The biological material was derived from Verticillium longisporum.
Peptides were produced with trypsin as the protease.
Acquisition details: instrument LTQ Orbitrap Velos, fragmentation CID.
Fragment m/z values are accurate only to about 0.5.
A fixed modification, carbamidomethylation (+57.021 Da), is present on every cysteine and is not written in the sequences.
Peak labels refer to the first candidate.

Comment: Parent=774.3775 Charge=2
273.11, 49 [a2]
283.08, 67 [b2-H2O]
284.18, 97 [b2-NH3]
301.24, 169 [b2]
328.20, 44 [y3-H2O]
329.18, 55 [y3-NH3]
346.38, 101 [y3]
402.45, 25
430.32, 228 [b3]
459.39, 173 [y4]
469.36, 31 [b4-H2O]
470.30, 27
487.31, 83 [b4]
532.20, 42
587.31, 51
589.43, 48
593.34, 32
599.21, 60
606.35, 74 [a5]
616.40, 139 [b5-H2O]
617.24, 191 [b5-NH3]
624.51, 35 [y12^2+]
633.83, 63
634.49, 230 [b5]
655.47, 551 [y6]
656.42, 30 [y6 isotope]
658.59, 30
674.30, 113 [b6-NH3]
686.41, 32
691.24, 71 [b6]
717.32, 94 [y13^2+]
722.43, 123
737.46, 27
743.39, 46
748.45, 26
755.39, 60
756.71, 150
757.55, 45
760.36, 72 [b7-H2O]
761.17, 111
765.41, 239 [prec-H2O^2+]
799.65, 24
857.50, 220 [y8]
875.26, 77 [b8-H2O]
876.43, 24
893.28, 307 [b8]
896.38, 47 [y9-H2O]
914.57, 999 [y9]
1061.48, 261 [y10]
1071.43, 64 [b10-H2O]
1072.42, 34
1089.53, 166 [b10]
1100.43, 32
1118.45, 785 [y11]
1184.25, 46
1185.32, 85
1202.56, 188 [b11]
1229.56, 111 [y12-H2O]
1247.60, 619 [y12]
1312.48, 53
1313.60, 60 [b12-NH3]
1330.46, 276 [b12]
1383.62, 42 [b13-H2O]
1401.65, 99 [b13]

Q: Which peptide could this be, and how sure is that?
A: NWEGFGSDPVLQAK
Probability correct: 0.99

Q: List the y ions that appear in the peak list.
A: y3, y4, y6, y8, y9, y10, y11, y12 and y13.

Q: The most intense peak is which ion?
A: Assignment for m/z 914.57: y9, i.e. the last 9 residues (GSDPVLQAK), charge 1+.

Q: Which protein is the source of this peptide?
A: beta-glucosidase (BN1708_005852, A0A0G4MEI7), residues 175 to 188 (not unique: other genes encoding it, 6).